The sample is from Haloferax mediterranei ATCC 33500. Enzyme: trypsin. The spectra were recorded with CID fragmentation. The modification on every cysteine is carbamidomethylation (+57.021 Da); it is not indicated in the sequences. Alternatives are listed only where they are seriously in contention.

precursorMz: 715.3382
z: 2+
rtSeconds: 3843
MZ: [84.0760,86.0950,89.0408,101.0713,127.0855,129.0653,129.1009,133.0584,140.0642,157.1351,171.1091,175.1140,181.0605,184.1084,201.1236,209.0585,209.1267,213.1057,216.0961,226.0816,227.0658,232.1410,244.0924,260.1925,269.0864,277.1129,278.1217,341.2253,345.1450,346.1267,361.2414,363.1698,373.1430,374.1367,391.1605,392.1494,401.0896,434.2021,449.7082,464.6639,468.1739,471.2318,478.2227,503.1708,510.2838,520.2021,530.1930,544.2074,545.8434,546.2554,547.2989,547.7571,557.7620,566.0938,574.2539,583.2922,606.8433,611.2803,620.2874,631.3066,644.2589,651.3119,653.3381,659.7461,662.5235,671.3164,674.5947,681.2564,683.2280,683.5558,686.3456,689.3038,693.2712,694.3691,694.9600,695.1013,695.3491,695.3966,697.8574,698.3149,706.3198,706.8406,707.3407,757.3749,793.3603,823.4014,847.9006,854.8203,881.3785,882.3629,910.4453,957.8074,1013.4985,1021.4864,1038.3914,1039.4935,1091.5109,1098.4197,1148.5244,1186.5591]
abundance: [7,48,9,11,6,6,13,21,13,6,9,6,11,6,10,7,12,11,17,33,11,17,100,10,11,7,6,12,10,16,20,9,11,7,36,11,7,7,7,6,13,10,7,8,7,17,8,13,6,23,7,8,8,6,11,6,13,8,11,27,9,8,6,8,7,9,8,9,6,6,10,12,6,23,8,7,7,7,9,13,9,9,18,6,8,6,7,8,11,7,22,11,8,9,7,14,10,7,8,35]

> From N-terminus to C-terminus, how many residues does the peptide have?
It has 12 residues.

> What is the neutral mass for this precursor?
The m/z less the proton mass (1.00728), all multiplied by 2, is 1428.662 Da.

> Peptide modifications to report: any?
None to report.

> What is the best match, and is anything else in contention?
1. DQFESEFDATLK (prob. 0.90)

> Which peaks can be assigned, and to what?
86.0950 -> imm L/I, 101.0713 -> imm Q, 129.1009 -> y(1)-H2O+, 216.0961 -> a(2)+, 226.0816 -> b(2)-H2O+, 227.0658 -> b(2)-NH3+, 244.0924 -> b(2)+, 260.1925 -> y(2)+, 361.2414 -> y(3)+, 363.1698 -> a(3)+, 373.1430 -> b(3)-H2O+, 374.1367 -> b(3)-NH3+, 391.1605 -> b(3)+, 503.1708 -> b(4)-NH3+, 520.2021 -> b(4)+, 547.2989 -> y(5)+, 694.3691 -> y(6)+, 706.3198 -> precursor-H2O++, 823.4014 -> y(7)+, 910.4453 -> y(8)+, 1021.4864 -> y(9)-H2O+, 1039.4935 -> y(9)+, 1186.5591 -> y(10)+